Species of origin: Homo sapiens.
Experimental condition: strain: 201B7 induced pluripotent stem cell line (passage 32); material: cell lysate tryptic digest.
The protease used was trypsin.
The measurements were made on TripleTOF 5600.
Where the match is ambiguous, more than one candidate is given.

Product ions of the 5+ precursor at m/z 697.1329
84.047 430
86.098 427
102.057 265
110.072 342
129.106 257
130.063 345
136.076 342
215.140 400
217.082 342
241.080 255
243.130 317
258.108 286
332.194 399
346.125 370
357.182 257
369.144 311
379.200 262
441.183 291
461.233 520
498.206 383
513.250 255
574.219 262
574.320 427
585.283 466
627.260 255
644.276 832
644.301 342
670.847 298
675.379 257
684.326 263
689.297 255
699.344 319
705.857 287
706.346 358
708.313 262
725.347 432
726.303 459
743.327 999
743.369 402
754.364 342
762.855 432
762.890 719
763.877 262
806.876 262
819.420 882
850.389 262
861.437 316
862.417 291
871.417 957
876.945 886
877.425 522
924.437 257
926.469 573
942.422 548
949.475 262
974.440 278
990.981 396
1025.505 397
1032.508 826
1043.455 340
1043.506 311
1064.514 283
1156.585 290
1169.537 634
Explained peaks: y3 +NAK = 332.194 | y4 +E = 461.233 | y5 +L = 574.320 | y6 +T = 675.379 | y7 +W = 861.437 | y9 +GN = 1032.508 | y10++ +H = 585.283 | y13++ +AGL = 705.857 | y14++ +N = 762.890 | y15++ +L = 819.420 | y16++ +D = 876.945 | y17++ +V = 926.469 | y18++ +E = 990.981 | b5 = 644.301 | b6 +V = 743.369 | b7 +Q = 871.417 | b9 +AT = 1043.506 | b10 +L = 1156.585 | y14-NH3++ = 754.364 | b5-NH3 = 627.260 | b6-H2O = 725.347 | b8-H2O = 924.437 | b9-H2O = 1025.505 | b9-H2O++ = 513.250 | b14-H2O++ = 806.876 | internal-TL = 215.140 | internal-ES = 217.082 | internal-EQ = 258.108 | internal-ESE = 346.125 | imm L/I = 86.098 | imm H = 110.072
Proposed peptide: KEEQEVQATLESEEVDLNAGLHGNWTLENAK, probability 99%
Modified residues: none | Chemical formula: C148H233N41O56 | Precursor mass error: -10.4 ppm | Protein match: ATP-dependent RNA helicase A (DHX9, Q08211) | Residues: 152-182 | Observed mass: 3480.628 Da